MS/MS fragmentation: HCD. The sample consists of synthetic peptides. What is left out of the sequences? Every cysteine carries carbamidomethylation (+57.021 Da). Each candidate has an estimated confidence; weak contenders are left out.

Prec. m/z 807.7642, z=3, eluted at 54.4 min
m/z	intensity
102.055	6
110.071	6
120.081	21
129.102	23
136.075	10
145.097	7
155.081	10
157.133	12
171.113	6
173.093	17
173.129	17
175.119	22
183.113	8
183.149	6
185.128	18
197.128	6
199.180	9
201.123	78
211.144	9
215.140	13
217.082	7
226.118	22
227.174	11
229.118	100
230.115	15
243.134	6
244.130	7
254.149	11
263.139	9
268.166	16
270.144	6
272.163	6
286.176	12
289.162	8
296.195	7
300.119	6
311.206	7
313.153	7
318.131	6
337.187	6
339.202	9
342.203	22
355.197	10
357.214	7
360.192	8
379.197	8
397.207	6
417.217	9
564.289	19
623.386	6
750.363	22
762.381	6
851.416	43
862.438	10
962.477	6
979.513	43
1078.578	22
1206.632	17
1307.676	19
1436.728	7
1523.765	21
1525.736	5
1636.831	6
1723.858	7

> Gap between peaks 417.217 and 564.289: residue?
Peak-to-peak difference 147.072; matches phenylalanine (F), residue mass 147.068.

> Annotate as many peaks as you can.
175.119 (y1 +R); 289.162 (y2 +N); 417.217 (y3 +Q); 564.289 (y4 +F); 750.363 (y5 +W); 851.416 (y6 +T); 979.513 (y7 +K); 1078.578 (y8 +V); 1206.632 (y9 +Q); 1307.676 (y10 +T); 1436.728 (y11 +E); 1523.765 (y12 +S); 762.381 (y12++); 1636.831 (y13 +L); 1723.858 (y14 +S); 862.438 (y14++); 229.118 (b2 +VE); 342.203 (b3 +L); 962.477 (y7-NH3); 201.123 (a2); 145.097 (int. AT-CO); 155.081 (int. AT-H2O); 157.133 (int. LA-CO); 173.093 (int. AT); 185.128 (int. LA); 215.140 (int. EL-CO); 217.082 (int. SE); 226.118 (int. ATA-H2O); 230.115 (int. TQ); 243.134 (int. EL); 244.130 (int. ATA); 254.149 (int. ALS-H2O); 268.166 (int. LAT-H2O); 272.163 (int. ALS); 286.176 (int. LAT); 300.119 (int. SET-H2O); 318.131 (int. SET); 357.214 (int. LATA); 102.055 (imm E); 120.081 (imm F)

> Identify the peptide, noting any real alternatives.
VELATALSLSETQVKTWFQNR
Estimated probability: 99%

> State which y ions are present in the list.
y1, y2, y3, y4, y5, y6, y7, y8, y9, y10, y11, y12, y13 and y14.

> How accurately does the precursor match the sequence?
Compared with the calculated m/z (807.7639), the error amounts to +0.3 ppm.